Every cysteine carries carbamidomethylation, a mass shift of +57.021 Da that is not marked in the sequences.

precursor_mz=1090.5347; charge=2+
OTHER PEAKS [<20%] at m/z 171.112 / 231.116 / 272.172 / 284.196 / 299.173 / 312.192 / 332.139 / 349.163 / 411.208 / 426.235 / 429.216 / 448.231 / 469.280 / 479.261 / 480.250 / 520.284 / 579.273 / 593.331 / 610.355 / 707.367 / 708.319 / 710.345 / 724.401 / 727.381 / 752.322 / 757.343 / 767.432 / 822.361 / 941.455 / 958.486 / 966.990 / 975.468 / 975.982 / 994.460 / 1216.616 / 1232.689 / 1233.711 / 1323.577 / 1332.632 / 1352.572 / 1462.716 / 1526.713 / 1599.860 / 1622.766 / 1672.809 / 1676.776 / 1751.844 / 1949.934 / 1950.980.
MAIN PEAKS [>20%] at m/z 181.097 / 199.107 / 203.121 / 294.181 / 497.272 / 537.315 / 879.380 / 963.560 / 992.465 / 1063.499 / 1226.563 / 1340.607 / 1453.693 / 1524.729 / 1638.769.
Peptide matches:
* MVPTINAINYALGNEMVCR(me) (confidence 90%)
PTMs: methylation on R19; Calculated mass: 2179.0588 Da; Backbone bonds with an ion: 15 of 18; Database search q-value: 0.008; Source protein: RPE-retinal G protein-coupled receptor (RGR, P47804); Organism: Homo sapiens; Neutral mass: 2179.055 Da
Explained peaks:
1340.607: y11
879.380: y7
1638.769: y14
1063.499: y9
1453.693: y12
992.465: y8
1226.563: y10
497.272: internal PTINA
1524.729: y13
199.107: internal PT
294.181: internal PTI-H2O
203.121: a2
181.097: internal PT-H2O
426.235: internal PTIN
579.273: y4
1949.934: y17
349.163: y2
610.355: internal PTINAI
171.112: internal LG
312.192: internal PTI
299.173: internal INA
822.361: y6
448.231: y3
708.319: y5
411.208: b4-H2O
231.116: b2
710.345: b7-NH3
1751.844: y15
1323.577: y11-NH3
429.216: b4
727.381: b7
332.139: y2-NH3

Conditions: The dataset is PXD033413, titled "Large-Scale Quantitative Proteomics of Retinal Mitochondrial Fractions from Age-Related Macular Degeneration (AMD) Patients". Species of origin: Homo sapiens. Digestion of the proteins employed trypsin. The spectra were recorded on Orbitrap Fusion Lumos.